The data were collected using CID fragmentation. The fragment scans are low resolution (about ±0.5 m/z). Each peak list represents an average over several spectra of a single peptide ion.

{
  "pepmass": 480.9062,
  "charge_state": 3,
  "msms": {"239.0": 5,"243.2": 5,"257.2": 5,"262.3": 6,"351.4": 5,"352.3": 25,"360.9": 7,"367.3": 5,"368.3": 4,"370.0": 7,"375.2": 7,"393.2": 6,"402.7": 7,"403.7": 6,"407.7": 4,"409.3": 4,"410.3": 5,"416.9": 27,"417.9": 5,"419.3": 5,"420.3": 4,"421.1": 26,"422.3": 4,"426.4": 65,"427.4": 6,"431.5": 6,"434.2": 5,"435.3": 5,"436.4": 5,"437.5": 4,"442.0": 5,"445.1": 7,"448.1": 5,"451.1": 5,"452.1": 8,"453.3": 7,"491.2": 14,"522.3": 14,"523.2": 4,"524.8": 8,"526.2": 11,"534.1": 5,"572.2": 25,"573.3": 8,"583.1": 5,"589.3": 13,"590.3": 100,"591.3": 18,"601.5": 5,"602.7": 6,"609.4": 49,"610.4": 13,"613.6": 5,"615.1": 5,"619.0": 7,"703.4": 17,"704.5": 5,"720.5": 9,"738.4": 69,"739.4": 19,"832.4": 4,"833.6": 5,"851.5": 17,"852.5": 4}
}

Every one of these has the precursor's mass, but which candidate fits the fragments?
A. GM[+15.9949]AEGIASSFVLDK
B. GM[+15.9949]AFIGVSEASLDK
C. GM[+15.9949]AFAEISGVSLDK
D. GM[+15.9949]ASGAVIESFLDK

D fits best.

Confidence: very high, 99%
Peak annotations:
352.3 b8^2
375.2 y3
416.9 b9^2
426.4 y7^2
491.2 b6
522.3 y4
523.2 y4 13C
572.2 b7-18
573.3 b7-18 13C
590.3 b7 or b12^2
609.4 y5
610.4 y5 13C
619.0 y12^2
703.4 b8
704.5 b8 13C
738.4 y6
739.4 y6 13C
832.4 b9
851.5 y7
852.5 y7 13C